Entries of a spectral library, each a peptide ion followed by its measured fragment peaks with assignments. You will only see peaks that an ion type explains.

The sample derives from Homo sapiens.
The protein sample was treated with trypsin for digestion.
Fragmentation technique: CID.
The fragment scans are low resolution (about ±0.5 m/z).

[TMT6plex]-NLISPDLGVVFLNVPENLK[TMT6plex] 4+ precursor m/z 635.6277
- 376.3 ... 42 [y1]
- 377.3 ... 6 [y1 13C]
- 415.5 ... 57 [y5++]
- 457.2 ... 2 [b2]
- 489.3 ... 9 [y2]
- 492.0 ... 8 [b7++]
- 520.5 ... 23 [b8++]
- 570.1 ... 100 [b9++ or b3]
- 578.6 ... 31 [y8++]
- 603.4 ... 5 [y3]
- 619.6 ... 80 [b10++]
- 652.1 ... 30 [y9++]
- 657.3 ... 17 [b4]
- 658.3 ... 6 [b4 13C]
- 701.3 ... 61 [y10++]
- 749.9 ... 16 [b12++]
- 779.6 ... 13 [y12++]
- 829.4 ... 39 [y5]
- 830.4 ... 16 [y5 13C]
- 856.5 ... 68 [b14++]
- 869.3 ... 6 [b6]
- 870.4 ... 4 [b6 13C]
- 1039.6 ... 10 [b8]
- 1040.5 ... 6 [b8 13C]
Match probability: 99%

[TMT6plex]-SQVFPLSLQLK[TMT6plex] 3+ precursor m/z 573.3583
- 309.2 ... 9 [y3++]
- 376.2 ... 100 [y1]
- 377.3 ... 15 [y1 13C]
- 394.7 ... 9 [b5++]
- 451.3 ... 14 [b6++]
- 485.9 ... 22 [b7-H2O++]
- 489.3 ... 49 [y2]
- 490.3 ... 11 [y2 13C]
- 494.9 ... 14 [b7++]
- 542.2 ... 73 [b8-H2O++]
- 551.6 ... 14 [b8++]
- 567.3 ... 12 [precursor-H2O+++]
- 615.5 ... 39 [b9++]
- 617.3 ... 35 [y3]
- 618.3 ... 9 [y3 13C]
- 671.7 ... 83 [b10++]
- 691.4 ... 33 [b4]
- 901.4 ... 6 [b6]
- 902.4 ... 4 [b6 13C]
- 988.6 ... 9 [b7]
- 989.8 ... 2 [b7 13C]
- 1101.6 ... 3 [b8]
- 1102.7 ... 2 [b8 13C]
Match probability: 99%

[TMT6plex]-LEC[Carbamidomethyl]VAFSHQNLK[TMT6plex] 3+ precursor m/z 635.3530
- 315.2 ... 7 [a1]
- 376.3 ... 43 [y1]
- 377.2 ... 7 [y1 13C]
- 434.9 ... 39 [y5++]
- 475.4 ... 4 [b6++]
- 478.5 ... 13 [y6++ or y10+++]
- 489.5 ... 40 [y2]
- 552.1 ... 13 [y7++]
- 578.6 ... 42 [b8-H2O++ or y8-H2O++]
- 587.5 ... 44 [y8++ or b8++]
- 603.4 ... 81 [y3]
- 604.4 ... 25 [y3 13C]
- 629.7 ... 100 [precursor-H2O+++]
- 651.4 ... 62 [b9++]
- 708.2 ... 38 [b10++]
- 714.4 ... 19 [y4-NH3]
- 731.5 ... 85 [y4]
- 732.5 ... 24 [y4 13C]
- 764.9 ... 25 [b11++]
- 781.5 ... 5 [y11++]
- 802.4 ... 32 [b5]
- 803.4 ... 12 [b5 13C]
- 868.4 ... 8 [y5]
- 869.6 ... 4 [y5 13C]
- 949.5 ... 31 [b6]
- 950.5 ... 17 [b6 13C]
- 1018.5 ... 15 [b7-H2O]
- 1019.5 ... 5 [b7-H2O 13C]
- 1036.5 ... 44 [b7]
- 1037.5 ... 11 [b7 13C]
Match probability: 99%